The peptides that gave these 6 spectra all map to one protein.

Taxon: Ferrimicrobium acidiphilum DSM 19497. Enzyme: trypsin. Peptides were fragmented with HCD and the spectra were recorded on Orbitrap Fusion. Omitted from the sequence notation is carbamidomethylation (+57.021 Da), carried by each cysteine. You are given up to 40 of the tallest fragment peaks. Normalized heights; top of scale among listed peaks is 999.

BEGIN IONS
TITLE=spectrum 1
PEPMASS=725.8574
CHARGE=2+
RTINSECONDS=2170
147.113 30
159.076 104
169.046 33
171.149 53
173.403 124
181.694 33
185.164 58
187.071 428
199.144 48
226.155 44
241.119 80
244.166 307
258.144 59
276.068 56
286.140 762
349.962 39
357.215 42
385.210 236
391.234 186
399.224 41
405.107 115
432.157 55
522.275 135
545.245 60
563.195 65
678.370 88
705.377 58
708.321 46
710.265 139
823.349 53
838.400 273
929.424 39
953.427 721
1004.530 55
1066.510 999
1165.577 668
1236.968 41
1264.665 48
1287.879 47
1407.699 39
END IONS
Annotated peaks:
m/z 147.113: y1
m/z 244.166: y2
m/z 391.234: y3
m/z 522.275: y4
m/z 678.370: y6
m/z 838.400: y7
m/z 953.427: y8
m/z 1066.510: y9
m/z 1165.577: y10
m/z 187.071: b2
m/z 286.140: b3
m/z 385.210: b4
m/z 226.155: y2-H2O
m/z 159.076: a2
m/z 258.144: a3
m/z 357.215: a4
m/z 171.149: internal VV-CO
m/z 199.144: internal VV
m/z 276.068: internal DC
m/z 432.157: internal DCGV
Possible identities:
1. DAVVIDCGVMFPK - 99%

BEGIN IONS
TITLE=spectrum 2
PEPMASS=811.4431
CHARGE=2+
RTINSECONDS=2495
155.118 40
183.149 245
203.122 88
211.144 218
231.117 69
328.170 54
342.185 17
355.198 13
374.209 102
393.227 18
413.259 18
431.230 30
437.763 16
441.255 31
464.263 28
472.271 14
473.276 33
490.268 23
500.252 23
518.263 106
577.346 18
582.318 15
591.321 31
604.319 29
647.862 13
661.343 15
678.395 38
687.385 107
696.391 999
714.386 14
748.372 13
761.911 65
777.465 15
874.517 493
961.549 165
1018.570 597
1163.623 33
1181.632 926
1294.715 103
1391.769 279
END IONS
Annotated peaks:
m/z 393.227: y3
m/z 464.263: y4
m/z 577.346: y5
m/z 678.395: y6
m/z 777.465: y7
m/z 874.517: y8
m/z 437.763: y8^2
m/z 961.549: y9
m/z 1018.570: y10
m/z 1181.632: y11
m/z 591.321: y11^2
m/z 1294.715: y12
m/z 647.862: y12^2
m/z 1391.769: y13
m/z 696.391: y13^2
m/z 761.911: y14^2
m/z 231.117: b2
m/z 328.170: b3
m/z 441.255: b4
m/z 604.319: b5
m/z 661.343: b6
m/z 748.372: b7
m/z 472.271: y9-H2O^2
m/z 1163.623: y11-H2O
m/z 582.318: y11-H2O^2
m/z 687.385: y13-H2O^2
m/z 203.122: a2
m/z 413.259: a4
m/z 183.149: internal PI-CO
m/z 211.144: internal PI
m/z 342.185: internal MPI
m/z 374.209: internal PIY
m/z 431.230: internal PIYG
m/z 518.263: internal PIYGS
Possible identities:
1. VMPIYGSPVTLAFAR - 99%

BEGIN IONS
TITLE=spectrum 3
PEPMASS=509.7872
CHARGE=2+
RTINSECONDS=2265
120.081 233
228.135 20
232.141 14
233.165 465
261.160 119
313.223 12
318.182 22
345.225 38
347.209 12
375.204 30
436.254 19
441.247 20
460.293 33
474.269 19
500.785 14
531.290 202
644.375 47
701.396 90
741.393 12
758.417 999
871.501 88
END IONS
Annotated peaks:
m/z 232.141: y2
m/z 345.225: y3
m/z 474.269: y4
m/z 531.290: y5
m/z 644.375: y6
m/z 701.396: y7
m/z 758.417: y8
m/z 871.501: y9
m/z 436.254: y9^2
m/z 261.160: b2
m/z 318.182: b3
m/z 375.204: b4
m/z 741.393: y8-NH3
m/z 233.165: a2
m/z 347.209: a4
m/z 500.785: parent-H2O^2
m/z 228.135: internal LGG
m/z 120.081: F immonium
Possible identities:
1. FLGGLGEIGR - 99%

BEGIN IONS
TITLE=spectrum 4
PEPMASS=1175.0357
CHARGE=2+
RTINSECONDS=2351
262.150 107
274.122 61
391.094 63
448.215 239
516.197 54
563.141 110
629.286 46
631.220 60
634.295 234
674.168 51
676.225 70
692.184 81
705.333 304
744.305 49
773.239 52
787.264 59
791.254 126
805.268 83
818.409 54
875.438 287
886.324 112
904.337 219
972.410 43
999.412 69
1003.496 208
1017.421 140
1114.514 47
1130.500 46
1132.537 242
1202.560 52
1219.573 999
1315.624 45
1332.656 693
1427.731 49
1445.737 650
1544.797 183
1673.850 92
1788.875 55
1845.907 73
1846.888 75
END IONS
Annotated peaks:
m/z 262.150: y2
m/z 448.215: y4
m/z 634.295: y5
m/z 705.333: y6
m/z 818.409: y7
m/z 875.438: y8
m/z 1003.496: y9
m/z 1132.537: y10
m/z 1219.573: y11
m/z 1332.656: y12
m/z 1445.737: y13
m/z 1544.797: y14
m/z 1673.850: y15
m/z 1788.875: y16
m/z 1845.907: y17
m/z 274.122: b2
m/z 676.225: b6
m/z 805.268: b7
m/z 904.337: b8
m/z 1017.421: b9
m/z 1130.500: b10
m/z 1315.624: y12-NH3
m/z 1427.731: y13-H2O
m/z 787.264: b7-H2O
m/z 886.324: b8-H2O
m/z 999.412: b9-H2O
m/z 391.094: internal CDD
Possible identities:
1. ICDDGDEVLLSEQGLAWGESR - 99%

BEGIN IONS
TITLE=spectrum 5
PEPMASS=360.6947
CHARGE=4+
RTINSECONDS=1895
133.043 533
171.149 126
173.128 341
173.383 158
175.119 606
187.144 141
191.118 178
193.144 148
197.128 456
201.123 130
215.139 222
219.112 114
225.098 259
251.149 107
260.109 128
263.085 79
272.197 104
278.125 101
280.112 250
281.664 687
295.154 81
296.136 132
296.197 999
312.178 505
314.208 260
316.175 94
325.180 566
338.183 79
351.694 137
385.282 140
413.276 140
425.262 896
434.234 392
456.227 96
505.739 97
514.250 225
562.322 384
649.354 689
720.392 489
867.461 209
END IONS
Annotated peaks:
m/z 175.119: y1
m/z 312.178: y2
m/z 425.262: y3
m/z 562.322: y4
m/z 281.664: y4^2
m/z 649.354: y5
m/z 325.180: y5^2
m/z 720.392: y6
m/z 867.461: y7
m/z 434.234: y7^2
m/z 514.250: y8^2
m/z 215.139: b2
m/z 314.208: b3
m/z 413.276: b4
m/z 295.154: y2-NH3
m/z 316.175: y5-H2O^2
m/z 351.694: y6-H2O^2
m/z 505.739: y8-NH3^2
m/z 197.128: b2-H2O
m/z 296.197: b3-H2O
m/z 187.144: a2
m/z 385.282: a4
m/z 173.128: internal TV-CO
m/z 191.118: internal FA-CO
m/z 201.123: internal TV
m/z 219.112: internal FA
m/z 225.098: internal SH
m/z 251.149: internal HL
m/z 278.125: internal ASH-H2O
m/z 296.136: internal ASH
m/z 338.183: internal SHL
m/z 133.043: C(cam) immonium
Possible identities:
1. LTVVCFASHLHR - 99%

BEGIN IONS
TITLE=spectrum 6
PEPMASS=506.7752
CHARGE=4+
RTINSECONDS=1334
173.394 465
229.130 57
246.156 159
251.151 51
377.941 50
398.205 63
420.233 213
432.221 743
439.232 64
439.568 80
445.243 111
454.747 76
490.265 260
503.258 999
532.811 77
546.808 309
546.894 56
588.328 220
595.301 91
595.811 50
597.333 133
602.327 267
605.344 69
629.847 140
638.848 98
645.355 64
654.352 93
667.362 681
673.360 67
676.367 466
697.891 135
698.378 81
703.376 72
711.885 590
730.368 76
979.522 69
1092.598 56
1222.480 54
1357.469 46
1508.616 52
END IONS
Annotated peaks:
m/z 246.156: y2
m/z 432.221: y4
m/z 503.258: y5
m/z 602.327: y6
m/z 673.360: y7
m/z 251.151: b2
m/z 398.205: b7^2
m/z 454.747: b8^2
m/z 979.522: b9
m/z 490.265: b9^2
m/z 546.808: b10^2
m/z 597.333: b11^2
m/z 676.367: b13^2
m/z 711.885: b14^2
m/z 229.130: y2-NH3
m/z 588.328: b11-H2O^2
m/z 638.848: b12-H2O^2
m/z 667.362: b13-H2O^2
m/z 703.376: b14-NH3^2
Possible identities:
1. HLAAHHQLALTTGAVAGEAR - 99%

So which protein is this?
Ribonuclease J 1 (rnjA, A0A0D8FVU2).

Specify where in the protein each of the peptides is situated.
FLGGLGEIGR (15-24), DAVVIDCGVMFPK (34-46), VMPIYGSPVTLAFAR (93-107), LTVVCFASHLHR (229-240), HLAAHHQLALTTGAVAGEAR (399-418), ICDDGDEVLLSEQGLAWGESR (419-439).

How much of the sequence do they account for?
A total of 91 of 555 residues (16%).